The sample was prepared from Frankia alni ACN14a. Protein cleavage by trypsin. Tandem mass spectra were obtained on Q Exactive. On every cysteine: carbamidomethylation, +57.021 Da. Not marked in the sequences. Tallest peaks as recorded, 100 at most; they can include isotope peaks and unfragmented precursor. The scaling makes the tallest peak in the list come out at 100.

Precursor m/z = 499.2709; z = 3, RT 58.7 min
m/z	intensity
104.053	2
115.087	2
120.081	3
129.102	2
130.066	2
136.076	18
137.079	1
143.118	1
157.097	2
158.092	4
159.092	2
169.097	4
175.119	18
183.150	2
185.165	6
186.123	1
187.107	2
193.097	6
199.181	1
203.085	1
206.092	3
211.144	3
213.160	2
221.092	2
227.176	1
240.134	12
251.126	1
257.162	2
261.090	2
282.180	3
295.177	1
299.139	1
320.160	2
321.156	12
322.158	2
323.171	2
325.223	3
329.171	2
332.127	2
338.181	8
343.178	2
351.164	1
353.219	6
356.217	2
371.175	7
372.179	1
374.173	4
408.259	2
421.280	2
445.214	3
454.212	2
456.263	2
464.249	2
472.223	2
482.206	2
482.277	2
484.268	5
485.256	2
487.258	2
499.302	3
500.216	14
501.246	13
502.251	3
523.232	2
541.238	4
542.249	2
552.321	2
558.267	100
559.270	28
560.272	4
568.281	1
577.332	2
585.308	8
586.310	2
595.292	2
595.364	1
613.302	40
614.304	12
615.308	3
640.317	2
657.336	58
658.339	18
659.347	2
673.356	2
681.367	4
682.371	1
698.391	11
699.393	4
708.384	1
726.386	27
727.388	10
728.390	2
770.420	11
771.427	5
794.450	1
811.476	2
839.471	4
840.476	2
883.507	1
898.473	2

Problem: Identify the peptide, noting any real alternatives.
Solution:
- LPAAMELLVGYYR 0.99

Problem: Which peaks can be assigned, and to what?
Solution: 104.053 [imm(M)]; 129.102 [internal-VG-CO]; 136.076 [imm(Y)]; 137.079 [imm(Y) 13C]; 157.097 [internal-VG]; 158.092 [y1-NH3]; 169.097 [internal-PA]; 175.119 [y1]; 183.150 [a2]; 185.165 [internal-LV-CO]; 193.097 [internal-GY-CO]; 199.181 [internal-LL-CO]; 203.085 [internal-AM]; 211.144 [b2]; 213.160 [internal-LV]; 221.092 [internal-GY]; 227.176 [internal-LL]; 240.134 [internal-PAA]; 251.126 [y3++]; 261.090 [internal-ME]; 282.180 [b3]; 320.160 [internal-VGY]; 321.156 [y2-NH3]; 322.158 [y2-NH3 13C]; 325.223 [a4]; 329.171 [y5++]; 332.127 [internal-AME]; 338.181 [y2]; 353.219 [b4]; 356.217 [internal-ELL]; 371.175 [internal-PAAM]; 372.179 [internal-PAAM 13C]; 374.173 [internal-MEL]; 445.214 [internal-AMEL]; 487.258 [internal-MELL]; 500.216 [internal-PAAME]; 501.246 [y3]; 502.251 [y3 13C]; 541.238 [y4-NH3]; 558.267 [y4]; 559.270 [y4 13C]; 560.272 [y4 13C2]; 585.308 [a6]; 586.310 [a6 13C]; 595.292 [b6-H2O]; 613.302 [b6]; 614.304 [b6 13C]; 615.308 [b6 13C2]; 657.336 [y5]; 658.339 [y5 13C]; 659.347 [y5 13C2]; 698.391 [a7]; 699.393 [a7 13C]; 726.386 [b7]; 727.388 [b7 13C]; 728.390 [b7 13C2]; 770.420 [y6]; 771.427 [y6 13C]; 811.476 [a8]; 839.471 [b8]; 840.476 [b8 13C]; 883.507 [y7]

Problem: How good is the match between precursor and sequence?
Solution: Theoretical m/z 499.2708; mass error +0.3 ppm.

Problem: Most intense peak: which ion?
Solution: The peak at m/z 558.267 is assigned to y4, which represents the last 4 residues (GYYR), charge 1+.

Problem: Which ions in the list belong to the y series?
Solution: y1, y2, y3, y4, y5, y6 and y7.